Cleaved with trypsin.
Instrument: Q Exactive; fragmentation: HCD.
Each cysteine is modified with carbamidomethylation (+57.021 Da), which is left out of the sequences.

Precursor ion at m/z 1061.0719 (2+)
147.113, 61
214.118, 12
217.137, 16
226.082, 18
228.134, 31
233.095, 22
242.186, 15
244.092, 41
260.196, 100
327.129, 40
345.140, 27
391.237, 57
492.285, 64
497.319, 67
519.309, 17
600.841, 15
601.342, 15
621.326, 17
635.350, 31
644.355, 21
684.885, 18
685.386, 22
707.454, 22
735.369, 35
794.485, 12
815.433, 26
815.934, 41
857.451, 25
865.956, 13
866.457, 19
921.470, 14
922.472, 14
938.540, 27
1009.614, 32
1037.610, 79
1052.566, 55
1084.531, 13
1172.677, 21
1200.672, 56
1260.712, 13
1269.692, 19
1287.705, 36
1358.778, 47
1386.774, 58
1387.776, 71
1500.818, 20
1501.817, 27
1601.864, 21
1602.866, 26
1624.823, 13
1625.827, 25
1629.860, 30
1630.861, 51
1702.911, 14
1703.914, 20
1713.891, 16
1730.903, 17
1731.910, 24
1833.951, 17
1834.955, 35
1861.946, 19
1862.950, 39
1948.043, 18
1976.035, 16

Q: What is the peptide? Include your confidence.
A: GGLLRPISSGVYSVNETMLK
Assignment confidence: 99%
Alternative assignments: nothing close

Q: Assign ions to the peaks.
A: 260.196 -> y2; 1037.610 -> b11; 1387.776 -> b14 13C; 497.319 -> b5; 492.285 -> y4; 147.113 -> y1; 1386.774 -> b14; 391.237 -> y3; 1200.672 -> b12; 1052.566 -> parent-NH3++; 1630.861 -> b16 13C; 1358.778 -> a14; 815.934 -> b16++ 13C; 244.092 -> internal-NE; 327.129 -> internal-NET-H2O; 1862.950 -> b18 13C; 1287.705 -> b13; 1834.955 -> a18 13C; 735.369 -> y6; 1009.614 -> a11; 635.350 -> b13-H2O++; 228.134 -> b3; 1629.860 -> b16; 1501.817 -> b15 13C; 938.540 -> b10; 345.140 -> internal-NET; 815.433 -> b16++; 1602.866 -> a16 13C; 857.451 -> b17-NH3++; 1731.910 -> b17 13C; 685.386 -> b14-H2O++ 13C; 707.454 -> b7; 233.095 -> internal-TM; 644.355 -> b13++; 1172.677 -> a12; 1601.864 -> a16; 1703.914 -> a17 13C; 1500.818 -> b15; 866.457 -> b17++ 13C; 1269.692 -> b13-H2O; 1861.946 -> b18; 226.082 -> internal-NE-H2O; 684.885 -> b14-H2O++; 1833.951 -> a18; 621.326 -> y5; 519.309 -> b11++; 1730.903 -> b17; 1713.891 -> b17-NH3; 601.342 -> b12++ 13C; 600.841 -> b12++; 242.186 -> y2-H2O; 922.472 -> b18-H2O++; 921.470 -> y8; 1702.911 -> a17; 865.956 -> b17++; 1084.531 -> y9; 1624.823 -> y15; 214.118 -> internal-VN; 794.485 -> b8

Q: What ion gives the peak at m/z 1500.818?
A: The ion b15 gives the peak at m/z 1500.818; it corresponds to the first 15 residues (GGLLRPISSGVYSVN), charge 1+.

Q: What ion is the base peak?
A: The peak at m/z 260.196 is y2: the last 2 residues (LK), charge 1+.

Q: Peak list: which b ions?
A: b3, b5, b7, b8, b10, b11, b12, b13, b14, b15, b16, b17 and b18.

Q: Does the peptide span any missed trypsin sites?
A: None present.